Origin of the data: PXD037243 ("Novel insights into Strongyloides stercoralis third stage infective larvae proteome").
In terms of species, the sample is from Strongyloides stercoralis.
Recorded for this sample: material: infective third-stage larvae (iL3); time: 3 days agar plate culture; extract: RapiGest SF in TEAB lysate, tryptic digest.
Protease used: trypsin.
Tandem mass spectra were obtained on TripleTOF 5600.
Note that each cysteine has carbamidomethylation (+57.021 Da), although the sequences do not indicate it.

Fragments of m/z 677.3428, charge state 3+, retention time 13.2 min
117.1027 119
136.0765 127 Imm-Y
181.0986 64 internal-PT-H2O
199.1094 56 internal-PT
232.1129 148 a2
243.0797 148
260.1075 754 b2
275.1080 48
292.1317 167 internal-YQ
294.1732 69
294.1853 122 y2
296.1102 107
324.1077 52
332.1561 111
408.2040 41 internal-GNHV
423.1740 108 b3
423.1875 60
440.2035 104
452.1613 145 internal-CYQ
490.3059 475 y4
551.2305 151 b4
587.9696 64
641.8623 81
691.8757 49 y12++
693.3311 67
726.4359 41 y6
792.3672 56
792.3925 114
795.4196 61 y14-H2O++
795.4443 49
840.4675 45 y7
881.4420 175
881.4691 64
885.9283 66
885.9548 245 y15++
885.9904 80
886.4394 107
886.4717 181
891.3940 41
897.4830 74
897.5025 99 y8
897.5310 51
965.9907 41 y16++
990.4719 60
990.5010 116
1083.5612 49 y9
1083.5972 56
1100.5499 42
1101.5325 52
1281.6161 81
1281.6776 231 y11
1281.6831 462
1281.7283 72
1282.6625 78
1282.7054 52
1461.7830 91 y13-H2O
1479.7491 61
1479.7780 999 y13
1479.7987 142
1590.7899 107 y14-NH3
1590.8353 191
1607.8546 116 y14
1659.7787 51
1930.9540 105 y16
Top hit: VCYQPTPTWGNHVPVFK
Est. probability: 99%
Close rivals: none close
PTMs: only the fixed ones
Molecular formula: C95H136N24O24S
Calculated mass: 2028.9880 Da
Bonds covered: 12 of 16
Precursor neutral mass: 2029.007 Da